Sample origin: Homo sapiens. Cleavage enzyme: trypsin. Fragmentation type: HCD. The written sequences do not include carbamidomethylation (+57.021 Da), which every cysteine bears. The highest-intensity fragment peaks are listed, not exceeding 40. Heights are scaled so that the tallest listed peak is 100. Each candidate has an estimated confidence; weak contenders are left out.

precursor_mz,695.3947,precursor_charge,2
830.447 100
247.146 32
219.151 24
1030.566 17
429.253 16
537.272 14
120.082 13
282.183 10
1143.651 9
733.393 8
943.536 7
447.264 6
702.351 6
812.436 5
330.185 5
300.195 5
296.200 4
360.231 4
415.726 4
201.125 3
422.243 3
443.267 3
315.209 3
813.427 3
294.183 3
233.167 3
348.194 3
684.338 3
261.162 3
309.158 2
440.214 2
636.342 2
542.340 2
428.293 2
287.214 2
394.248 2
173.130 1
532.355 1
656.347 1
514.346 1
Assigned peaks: 294.18 -> y2 +FK; 636.34 -> y5 +NLD; 733.39 -> y6 +P; 830.45 -> y7 +P; 415.73 -> y7++; 943.54 -> y8 +L; 1030.57 -> y9 +S; 1143.65 -> y10 +I; 247.15 -> b2 +VF; 360.23 -> b3 +I; 447.26 -> b4 +S; 812.44 -> y7-H2O; 813.43 -> y7-NH3; 429.25 -> b4-H2O; 542.34 -> b5-H2O; 219.15 -> a2; 173.13 -> internal-IS-CO; 201.13 -> internal-IS; 233.17 -> internal-FI-CO; 261.16 -> internal-FI; 309.16 -> internal-PPN; 330.19 -> internal-FIS-H2O; 348.19 -> internal-FIS; 422.24 -> internal-LPPN; 440.21 -> internal-PNLD; 537.27 -> internal-PPNLD; 684.34 -> internal-PPNLDF; 120.08 -> imm. F
Interpretation: VFISLPPNLDFK
ID confidence: 0.99
Calculated monoisotopic mass: 1388.7704 Da | Mass error: +3.2 ppm | Explained intensity: 88% | Protein match: Tubulin monoglycylase TTLL3 (TTLL3, Q9Y4R7) | Taxon: Homo sapiens